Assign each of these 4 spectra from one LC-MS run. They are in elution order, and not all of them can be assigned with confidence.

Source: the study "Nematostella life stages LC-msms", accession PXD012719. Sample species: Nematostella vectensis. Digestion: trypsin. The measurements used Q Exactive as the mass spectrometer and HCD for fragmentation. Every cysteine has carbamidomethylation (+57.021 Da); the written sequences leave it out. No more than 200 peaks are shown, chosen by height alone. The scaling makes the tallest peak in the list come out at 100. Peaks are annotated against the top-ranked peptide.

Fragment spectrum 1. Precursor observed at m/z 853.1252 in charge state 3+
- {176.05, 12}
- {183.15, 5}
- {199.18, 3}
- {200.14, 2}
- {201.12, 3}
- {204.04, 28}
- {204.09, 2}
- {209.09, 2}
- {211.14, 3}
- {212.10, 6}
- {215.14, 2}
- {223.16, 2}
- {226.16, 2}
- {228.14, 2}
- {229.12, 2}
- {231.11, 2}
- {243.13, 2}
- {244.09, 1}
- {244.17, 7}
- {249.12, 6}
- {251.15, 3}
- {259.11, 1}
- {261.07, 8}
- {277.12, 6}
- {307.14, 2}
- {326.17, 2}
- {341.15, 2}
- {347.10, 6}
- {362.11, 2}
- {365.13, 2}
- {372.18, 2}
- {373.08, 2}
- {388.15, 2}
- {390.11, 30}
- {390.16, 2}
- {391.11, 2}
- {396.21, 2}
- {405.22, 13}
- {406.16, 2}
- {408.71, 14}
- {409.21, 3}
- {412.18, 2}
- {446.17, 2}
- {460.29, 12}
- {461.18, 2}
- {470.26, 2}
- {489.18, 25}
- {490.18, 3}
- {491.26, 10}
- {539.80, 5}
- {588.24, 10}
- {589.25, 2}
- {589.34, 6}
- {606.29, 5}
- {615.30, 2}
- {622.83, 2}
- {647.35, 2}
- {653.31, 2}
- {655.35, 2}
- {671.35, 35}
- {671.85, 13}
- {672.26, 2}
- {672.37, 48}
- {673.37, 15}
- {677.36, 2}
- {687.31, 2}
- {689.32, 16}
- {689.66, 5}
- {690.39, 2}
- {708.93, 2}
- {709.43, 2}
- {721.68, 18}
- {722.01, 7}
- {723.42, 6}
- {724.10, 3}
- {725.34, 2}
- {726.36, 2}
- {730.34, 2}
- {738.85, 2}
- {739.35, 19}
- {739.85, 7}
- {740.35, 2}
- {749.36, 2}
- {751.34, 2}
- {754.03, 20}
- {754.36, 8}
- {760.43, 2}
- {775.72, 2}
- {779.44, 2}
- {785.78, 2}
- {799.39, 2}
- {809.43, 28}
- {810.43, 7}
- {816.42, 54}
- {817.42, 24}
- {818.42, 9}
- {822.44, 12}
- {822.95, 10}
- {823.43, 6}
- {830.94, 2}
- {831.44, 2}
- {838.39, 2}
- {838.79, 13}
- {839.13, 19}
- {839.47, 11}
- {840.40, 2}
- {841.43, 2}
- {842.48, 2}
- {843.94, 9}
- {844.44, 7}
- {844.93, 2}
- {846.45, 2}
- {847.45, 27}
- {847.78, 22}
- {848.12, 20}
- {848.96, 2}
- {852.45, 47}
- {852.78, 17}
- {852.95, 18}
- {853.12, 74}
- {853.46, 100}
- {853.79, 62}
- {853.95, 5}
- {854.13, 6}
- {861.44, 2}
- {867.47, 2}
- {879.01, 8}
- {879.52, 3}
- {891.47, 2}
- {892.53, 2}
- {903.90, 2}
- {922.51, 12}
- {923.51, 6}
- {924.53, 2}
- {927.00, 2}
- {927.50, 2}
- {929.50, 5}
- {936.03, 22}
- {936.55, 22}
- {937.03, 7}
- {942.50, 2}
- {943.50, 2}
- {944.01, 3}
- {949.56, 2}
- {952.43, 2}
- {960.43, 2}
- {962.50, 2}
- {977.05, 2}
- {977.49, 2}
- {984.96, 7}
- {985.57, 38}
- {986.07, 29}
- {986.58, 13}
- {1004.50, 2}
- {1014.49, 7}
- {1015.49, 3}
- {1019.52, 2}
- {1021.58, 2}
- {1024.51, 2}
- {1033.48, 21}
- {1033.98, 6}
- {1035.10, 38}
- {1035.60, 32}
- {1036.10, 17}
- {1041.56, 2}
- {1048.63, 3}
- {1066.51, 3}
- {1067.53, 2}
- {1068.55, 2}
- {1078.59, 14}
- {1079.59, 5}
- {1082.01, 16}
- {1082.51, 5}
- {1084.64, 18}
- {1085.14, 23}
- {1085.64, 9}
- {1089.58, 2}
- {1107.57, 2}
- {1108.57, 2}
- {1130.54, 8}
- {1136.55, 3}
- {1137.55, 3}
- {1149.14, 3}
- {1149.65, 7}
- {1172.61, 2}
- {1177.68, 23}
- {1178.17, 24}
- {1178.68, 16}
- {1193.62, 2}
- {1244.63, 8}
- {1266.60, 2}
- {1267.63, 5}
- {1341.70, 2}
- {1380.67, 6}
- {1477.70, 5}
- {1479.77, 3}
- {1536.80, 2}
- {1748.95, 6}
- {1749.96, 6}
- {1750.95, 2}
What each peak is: -
First choice: not identified

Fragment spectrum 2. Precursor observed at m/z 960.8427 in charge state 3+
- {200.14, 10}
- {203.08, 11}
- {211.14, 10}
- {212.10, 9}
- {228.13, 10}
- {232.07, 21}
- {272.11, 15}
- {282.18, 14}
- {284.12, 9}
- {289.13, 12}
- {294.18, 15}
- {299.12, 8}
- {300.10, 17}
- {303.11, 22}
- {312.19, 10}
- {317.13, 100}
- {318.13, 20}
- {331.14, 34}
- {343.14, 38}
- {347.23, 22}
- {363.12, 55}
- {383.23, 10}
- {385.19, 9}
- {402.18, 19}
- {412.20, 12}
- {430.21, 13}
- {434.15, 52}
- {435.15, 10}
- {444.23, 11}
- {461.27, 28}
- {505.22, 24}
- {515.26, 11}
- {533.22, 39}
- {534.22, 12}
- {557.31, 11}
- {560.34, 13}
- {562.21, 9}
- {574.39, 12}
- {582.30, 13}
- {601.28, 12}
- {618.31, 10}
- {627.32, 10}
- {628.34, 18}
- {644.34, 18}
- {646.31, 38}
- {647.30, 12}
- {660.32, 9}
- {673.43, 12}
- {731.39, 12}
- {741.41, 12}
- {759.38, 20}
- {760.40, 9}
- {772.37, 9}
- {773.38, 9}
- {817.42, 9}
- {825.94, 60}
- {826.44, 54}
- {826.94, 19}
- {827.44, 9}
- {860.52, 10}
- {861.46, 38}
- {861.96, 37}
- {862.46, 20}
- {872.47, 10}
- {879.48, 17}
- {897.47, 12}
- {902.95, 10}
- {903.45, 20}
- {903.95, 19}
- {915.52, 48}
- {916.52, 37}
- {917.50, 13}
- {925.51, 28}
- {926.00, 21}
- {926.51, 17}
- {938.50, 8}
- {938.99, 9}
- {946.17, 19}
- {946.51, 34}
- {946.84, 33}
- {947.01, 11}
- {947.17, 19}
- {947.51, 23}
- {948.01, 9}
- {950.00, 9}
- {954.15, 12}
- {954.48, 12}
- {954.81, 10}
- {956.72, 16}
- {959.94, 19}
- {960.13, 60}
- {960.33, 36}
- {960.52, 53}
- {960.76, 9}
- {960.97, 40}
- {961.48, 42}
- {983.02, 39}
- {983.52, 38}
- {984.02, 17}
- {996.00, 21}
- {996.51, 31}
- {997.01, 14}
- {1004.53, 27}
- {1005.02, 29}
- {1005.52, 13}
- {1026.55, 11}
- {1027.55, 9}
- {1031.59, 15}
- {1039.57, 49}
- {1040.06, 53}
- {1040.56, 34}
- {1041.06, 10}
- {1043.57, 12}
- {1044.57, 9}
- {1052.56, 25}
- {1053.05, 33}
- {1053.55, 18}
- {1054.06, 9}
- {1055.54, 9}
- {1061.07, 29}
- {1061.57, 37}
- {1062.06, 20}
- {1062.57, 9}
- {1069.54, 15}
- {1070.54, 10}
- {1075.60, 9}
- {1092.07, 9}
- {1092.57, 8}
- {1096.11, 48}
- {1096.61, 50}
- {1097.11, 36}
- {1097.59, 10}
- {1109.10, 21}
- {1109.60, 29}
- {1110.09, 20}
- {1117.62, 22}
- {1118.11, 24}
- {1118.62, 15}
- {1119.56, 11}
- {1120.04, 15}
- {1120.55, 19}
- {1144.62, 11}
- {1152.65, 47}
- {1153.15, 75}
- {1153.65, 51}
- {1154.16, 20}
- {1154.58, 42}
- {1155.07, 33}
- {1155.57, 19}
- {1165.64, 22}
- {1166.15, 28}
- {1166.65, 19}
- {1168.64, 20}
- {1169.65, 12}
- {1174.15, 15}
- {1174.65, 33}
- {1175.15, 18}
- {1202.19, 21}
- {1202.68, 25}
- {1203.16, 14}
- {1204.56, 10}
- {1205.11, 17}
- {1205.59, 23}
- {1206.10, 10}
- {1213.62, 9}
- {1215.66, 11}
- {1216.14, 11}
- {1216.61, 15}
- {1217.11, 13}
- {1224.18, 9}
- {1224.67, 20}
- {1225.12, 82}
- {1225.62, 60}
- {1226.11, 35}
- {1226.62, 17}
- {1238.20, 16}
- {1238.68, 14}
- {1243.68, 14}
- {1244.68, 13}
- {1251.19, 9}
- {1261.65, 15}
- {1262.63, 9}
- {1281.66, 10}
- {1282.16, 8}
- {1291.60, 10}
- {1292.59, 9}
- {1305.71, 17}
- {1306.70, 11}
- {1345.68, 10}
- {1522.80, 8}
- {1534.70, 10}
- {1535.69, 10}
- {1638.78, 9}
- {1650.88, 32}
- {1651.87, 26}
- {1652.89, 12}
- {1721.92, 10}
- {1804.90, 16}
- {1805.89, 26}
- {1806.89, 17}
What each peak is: -
First choice: none found

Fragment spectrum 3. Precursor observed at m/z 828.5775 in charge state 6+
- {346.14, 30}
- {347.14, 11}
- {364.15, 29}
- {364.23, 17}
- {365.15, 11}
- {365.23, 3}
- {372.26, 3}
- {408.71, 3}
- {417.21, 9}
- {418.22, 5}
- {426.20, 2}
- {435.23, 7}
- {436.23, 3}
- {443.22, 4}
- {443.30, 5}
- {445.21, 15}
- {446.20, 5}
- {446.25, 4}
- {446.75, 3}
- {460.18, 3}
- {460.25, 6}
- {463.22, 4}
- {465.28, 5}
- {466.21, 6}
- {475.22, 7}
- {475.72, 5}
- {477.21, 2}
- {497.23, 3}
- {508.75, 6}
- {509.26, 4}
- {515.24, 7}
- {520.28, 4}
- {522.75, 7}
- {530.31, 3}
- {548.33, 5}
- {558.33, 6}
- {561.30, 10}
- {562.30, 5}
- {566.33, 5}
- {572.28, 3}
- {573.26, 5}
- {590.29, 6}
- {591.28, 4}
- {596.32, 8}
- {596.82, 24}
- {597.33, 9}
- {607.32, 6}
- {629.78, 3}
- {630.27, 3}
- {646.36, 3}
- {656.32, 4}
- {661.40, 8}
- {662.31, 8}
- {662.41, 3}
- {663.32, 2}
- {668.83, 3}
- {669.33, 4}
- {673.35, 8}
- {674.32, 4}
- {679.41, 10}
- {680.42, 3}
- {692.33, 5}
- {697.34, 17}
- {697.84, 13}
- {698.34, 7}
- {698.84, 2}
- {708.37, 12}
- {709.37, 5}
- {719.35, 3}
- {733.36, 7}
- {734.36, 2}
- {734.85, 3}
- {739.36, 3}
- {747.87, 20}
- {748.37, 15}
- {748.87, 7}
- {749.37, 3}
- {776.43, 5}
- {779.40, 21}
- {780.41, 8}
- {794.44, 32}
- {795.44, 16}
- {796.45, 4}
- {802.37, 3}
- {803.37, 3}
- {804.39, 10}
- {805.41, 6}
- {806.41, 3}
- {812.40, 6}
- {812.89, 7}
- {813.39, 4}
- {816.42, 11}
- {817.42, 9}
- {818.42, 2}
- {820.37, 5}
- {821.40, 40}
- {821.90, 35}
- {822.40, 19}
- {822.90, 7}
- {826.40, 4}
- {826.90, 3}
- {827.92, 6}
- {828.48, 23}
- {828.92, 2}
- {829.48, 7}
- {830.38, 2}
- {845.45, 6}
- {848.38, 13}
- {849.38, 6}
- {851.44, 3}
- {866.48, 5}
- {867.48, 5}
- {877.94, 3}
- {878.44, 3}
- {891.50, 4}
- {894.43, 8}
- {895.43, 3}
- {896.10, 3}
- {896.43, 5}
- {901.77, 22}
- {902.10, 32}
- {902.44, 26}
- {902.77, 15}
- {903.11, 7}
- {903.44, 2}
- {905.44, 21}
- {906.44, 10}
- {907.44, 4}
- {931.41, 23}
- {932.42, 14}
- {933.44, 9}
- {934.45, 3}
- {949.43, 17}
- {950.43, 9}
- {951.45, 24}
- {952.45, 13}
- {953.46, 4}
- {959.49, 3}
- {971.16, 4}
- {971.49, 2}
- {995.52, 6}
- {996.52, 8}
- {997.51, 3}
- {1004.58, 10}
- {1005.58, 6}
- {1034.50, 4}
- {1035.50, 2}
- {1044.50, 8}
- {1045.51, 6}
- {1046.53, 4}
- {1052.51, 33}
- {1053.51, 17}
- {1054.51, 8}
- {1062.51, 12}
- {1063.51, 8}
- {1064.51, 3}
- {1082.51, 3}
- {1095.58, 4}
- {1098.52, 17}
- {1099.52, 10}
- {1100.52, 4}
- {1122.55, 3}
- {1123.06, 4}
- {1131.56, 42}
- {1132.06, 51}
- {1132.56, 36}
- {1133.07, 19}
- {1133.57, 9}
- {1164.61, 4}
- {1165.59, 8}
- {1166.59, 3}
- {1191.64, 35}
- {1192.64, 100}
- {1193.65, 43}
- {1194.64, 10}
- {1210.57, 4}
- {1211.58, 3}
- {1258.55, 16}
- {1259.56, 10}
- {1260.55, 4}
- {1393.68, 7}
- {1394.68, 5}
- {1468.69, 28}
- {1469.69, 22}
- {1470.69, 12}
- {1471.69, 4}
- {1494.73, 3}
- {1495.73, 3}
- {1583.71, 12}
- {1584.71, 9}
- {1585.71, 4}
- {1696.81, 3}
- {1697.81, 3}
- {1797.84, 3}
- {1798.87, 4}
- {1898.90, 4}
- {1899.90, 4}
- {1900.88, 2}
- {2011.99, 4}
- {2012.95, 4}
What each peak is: -
First choice: unknown

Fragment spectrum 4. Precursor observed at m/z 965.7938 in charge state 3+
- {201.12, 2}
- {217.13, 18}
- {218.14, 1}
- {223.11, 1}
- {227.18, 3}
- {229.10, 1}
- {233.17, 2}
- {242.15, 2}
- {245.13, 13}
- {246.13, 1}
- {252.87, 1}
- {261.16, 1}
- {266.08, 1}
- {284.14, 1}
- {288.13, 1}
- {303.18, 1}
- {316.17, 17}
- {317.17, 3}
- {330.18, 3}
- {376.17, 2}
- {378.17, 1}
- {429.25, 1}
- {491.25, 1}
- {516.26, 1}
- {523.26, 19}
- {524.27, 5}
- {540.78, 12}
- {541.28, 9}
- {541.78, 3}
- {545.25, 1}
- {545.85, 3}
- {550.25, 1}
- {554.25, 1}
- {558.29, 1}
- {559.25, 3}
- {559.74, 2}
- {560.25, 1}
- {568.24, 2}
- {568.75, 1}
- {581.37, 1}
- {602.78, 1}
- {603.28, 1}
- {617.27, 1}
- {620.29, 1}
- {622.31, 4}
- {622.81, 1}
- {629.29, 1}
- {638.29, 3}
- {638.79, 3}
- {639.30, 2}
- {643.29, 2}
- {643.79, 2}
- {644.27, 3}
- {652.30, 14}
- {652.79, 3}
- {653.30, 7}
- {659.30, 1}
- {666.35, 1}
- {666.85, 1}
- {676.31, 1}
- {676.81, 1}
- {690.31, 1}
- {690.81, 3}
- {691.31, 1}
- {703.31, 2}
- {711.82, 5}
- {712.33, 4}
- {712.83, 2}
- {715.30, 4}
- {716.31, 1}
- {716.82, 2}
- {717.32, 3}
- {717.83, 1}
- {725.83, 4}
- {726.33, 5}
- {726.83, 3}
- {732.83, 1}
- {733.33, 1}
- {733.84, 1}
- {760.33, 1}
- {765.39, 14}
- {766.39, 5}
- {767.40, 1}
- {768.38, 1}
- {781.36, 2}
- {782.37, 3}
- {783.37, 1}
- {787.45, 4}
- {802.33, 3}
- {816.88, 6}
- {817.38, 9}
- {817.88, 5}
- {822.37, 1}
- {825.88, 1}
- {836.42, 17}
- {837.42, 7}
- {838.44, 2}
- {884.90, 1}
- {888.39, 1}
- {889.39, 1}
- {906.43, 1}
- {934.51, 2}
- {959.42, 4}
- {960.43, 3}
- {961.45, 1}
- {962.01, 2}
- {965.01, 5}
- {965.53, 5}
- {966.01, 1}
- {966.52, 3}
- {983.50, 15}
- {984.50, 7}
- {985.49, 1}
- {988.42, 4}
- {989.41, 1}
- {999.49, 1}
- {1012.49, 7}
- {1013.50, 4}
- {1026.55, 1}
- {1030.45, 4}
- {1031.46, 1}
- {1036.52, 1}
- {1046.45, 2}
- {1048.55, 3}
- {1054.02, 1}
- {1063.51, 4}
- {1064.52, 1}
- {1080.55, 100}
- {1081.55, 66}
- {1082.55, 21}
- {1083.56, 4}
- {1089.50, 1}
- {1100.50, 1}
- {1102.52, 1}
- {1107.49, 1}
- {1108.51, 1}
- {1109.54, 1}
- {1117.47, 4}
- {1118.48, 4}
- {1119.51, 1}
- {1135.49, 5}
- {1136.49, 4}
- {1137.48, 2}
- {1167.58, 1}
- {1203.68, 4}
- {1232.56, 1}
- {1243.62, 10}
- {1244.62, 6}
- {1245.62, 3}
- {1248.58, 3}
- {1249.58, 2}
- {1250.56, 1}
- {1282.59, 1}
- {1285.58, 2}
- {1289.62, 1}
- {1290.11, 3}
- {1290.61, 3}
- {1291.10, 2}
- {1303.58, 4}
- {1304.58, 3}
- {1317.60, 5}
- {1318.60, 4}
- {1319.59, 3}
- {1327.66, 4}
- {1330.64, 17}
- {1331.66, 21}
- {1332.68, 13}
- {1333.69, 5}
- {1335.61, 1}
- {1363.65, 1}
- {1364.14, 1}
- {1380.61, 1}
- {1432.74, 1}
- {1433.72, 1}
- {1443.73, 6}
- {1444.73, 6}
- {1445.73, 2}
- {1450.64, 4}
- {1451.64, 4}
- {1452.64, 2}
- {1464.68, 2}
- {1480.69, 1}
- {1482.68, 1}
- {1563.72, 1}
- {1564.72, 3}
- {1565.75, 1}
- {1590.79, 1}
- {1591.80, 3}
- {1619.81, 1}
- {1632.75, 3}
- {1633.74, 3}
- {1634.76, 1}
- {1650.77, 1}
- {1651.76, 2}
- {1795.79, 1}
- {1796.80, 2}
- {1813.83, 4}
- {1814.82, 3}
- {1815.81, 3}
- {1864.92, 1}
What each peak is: -
First choice: unassigned